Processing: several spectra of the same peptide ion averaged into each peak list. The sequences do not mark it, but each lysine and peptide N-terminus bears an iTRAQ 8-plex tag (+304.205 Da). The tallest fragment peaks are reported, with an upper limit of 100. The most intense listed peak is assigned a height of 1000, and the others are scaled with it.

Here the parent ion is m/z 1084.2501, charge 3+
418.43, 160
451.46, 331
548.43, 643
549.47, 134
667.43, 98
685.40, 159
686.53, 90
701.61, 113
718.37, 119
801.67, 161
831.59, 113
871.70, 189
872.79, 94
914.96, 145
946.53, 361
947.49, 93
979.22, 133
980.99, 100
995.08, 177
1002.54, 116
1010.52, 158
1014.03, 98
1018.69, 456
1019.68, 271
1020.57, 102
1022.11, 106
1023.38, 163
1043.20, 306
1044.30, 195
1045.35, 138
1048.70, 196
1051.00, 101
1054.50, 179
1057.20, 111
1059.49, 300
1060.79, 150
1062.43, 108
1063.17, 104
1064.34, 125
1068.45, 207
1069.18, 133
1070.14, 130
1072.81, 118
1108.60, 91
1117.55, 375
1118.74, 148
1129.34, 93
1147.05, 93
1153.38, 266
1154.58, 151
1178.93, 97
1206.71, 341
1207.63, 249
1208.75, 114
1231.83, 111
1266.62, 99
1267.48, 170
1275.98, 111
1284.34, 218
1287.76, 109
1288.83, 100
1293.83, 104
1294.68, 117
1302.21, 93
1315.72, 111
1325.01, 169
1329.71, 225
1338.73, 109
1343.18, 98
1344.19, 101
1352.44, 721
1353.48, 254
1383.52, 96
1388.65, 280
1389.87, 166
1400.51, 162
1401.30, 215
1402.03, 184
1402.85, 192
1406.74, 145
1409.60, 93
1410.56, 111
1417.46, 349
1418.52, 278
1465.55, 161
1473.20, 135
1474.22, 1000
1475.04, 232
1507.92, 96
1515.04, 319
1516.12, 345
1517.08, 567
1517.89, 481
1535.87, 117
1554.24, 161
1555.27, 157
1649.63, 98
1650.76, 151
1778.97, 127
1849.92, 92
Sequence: IGQDLDLFSIQDEAGGGLVFWHPK, probability 99%
Backbone bonds with an ion: 19 of 23 | Protein match: Threonine--tRNA ligase, chloroplastic/mitochondrial 2 (EMB2761, F4IFC5) | Species: Arabidopsis thaliana | Order taken from the database: G2-Q3, Q11-D12, G17-L18
Assigned peaks: b1 (418.43), y1 (451.46), y2 (548.43), y2 iso1 (549.47), y3-H2O (667.43), y3 (685.40), y3 iso1 (686.53), b4 (718.37), y12 2+ (801.67), b5 (831.59), y4 (871.70), y4 iso1 (872.79), b6 (946.53), b6 iso1 (947.49), y5 (1018.69), y5 iso1 (1019.68), y16 2+ (1023.38), b7 (1059.49), y6 (1117.55), y6 iso1 (1118.74), y18 2+ (1153.38), b8 (1206.71), b8 iso1 (1207.63), y20 2+ (1267.48), y8 (1287.76), y8 iso1 (1288.83), b9 (1293.83), y21 2+ (1325.01), b22 2+ (1352.44), y22 2+ or b10-H2O (1388.65), b10 (1406.74), y23 2+ (1417.46), b13 (1778.97), b14 (1849.92)

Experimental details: This one is from Arabidopsis thaliana. Frag. method: CID. Fragment masses are of low resolution, good to about 0.5 m/z.